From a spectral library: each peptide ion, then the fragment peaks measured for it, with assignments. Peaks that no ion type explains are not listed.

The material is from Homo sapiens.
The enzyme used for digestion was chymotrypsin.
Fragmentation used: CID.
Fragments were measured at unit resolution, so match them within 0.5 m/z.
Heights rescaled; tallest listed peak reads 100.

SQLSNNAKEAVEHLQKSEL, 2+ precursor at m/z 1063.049
<pre>
  854.4  36 [y7]
  855.5  23 [y7 M+1]
  899.2  24 [y16²⁺]
  955.8  43 [y17²⁺]
  983.6  38 [y8]
  997.8  100 [b18²⁺]
  1019.5  24 [y18²⁺]
  1142.6  20 [b11]
  1153.7  22 [y10]
  1271.6  24 [b12]
  1521.8  24 [b14]
</pre>
Confidence: 99%